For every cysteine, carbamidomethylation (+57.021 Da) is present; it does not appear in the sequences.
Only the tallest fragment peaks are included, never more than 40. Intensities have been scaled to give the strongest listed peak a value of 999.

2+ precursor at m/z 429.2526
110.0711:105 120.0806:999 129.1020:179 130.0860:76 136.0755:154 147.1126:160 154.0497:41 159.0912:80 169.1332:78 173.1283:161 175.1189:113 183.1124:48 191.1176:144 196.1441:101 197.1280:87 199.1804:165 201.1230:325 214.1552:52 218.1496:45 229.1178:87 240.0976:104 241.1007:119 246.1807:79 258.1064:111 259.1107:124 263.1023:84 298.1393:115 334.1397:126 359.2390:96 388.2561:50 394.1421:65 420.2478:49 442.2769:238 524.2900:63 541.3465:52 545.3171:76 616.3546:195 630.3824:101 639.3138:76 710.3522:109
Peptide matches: {"QIAWALR": "probable, 90%"}
PTMs: none
Calculated mass: 856.4919 Da
Mass error: -1.5 ppm
Explained intensity: 13%
Backbone bonds with an ion: 4 of 6
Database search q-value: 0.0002
Protein match: Exocyst complex component 1 (Exoc1, Q8R3S6)
Position in protein: 67-73
Species: Mus musculus
Measured neutral mass: 856.491 Da
Fragment matches: 616.3546 (y5), 175.1189 (y1), 359.2390 (y3), 159.0912 (W immonium), 545.3171 (y4), 214.1552 (a2), 420.2478 (precursor-H2O++)
Likely interfering peptide: FADFMVK, charge 2, m/z 429.21; its peaks: 147.1126 (y1), 246.1807 (y2), 334.1397 (b3), 524.2900 (y4), 639.3138 (y5), 710.3522 (y6)

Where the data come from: This one is from Mus musculus. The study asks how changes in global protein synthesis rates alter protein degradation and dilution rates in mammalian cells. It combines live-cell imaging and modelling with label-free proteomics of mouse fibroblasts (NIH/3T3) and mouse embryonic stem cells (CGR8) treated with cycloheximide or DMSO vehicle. Proteins were cut into peptides with trypsin. Instrument: Orbitrap Exploris 480; fragmentation: HCD.